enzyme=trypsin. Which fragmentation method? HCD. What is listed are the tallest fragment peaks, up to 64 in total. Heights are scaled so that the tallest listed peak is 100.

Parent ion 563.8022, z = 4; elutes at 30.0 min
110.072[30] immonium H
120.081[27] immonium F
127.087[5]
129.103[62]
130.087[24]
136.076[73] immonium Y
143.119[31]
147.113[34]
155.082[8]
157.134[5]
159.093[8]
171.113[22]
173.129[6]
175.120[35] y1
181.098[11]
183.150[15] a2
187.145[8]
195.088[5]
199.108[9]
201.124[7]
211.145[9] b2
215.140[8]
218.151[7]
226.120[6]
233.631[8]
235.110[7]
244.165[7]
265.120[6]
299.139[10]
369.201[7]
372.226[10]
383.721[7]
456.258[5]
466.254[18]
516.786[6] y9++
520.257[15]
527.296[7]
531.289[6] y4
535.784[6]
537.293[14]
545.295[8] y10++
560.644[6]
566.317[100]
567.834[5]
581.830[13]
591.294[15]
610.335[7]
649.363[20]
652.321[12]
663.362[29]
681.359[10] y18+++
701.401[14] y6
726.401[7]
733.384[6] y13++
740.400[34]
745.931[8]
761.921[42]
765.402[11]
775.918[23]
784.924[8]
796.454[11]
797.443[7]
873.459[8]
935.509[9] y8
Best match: IPPTYSKTFQGPPHGIQVER (prob. 90%)
Modifications: none | Elemental formula: C103H158N28O29 | Calculated mass: 2251.1750 Da | Error: +2.1 ppm | Intensity explained: 25% | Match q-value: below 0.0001 | Measured neutral mass: 2251.180 Da | Residues the ladder does not order: I1-P2, P3-K7, T8-Q10, P13-H14, G15-I16, Q17-E19